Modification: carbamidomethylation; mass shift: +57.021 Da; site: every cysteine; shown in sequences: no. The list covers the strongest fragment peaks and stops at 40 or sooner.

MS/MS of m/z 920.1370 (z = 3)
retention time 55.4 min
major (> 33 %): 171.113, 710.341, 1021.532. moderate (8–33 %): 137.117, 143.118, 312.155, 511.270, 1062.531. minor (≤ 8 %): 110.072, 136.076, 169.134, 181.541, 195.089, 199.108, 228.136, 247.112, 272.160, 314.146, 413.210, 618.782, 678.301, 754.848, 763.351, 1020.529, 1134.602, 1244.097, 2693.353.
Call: VATPVDWK[Label:13C(6)15N(2)]DGDSVM[Oxidation]VLPTIPEEEAK[Label:13C(6)15N(2)]
Confidence: fairly confident, 85%
Formula: C109[13C]12H192N24[15N]4O42S
Monoisotopic mass: 2757.3754 Da
Cleavages seen: 7 of 24
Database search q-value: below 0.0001
Precursor neutral mass: 2757.389 Da
Stretches of unproven order: V1-A2, P4-D9, G10-M14, P17-I19, P20-K25
Identified fragments:
710.341	y6+
1021.532	y9+
511.270	y9++
1134.602	y10+
1244.097	y22++
171.113	b2+
272.160	b3+
1020.529	b9+
763.351	b14++
137.117	y1-H2O+
754.848	b14-NH3++
143.118	a2+
199.108	int. TP
247.112	int. VM[Oxidation]
312.155	int. PVD

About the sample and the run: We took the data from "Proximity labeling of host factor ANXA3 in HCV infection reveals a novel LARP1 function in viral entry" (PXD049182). Sample conditions: organism: Homo sapiens; hepatitis C virus; strain: Huh7.5; material: cell lysate streptavidin pull-down; extract: biotinylated proteins, streptavidin enrichment, in-gel trypsin digest. For digestion, trypsin was used. Instrument: Q Exactive (fragmentation by HCD).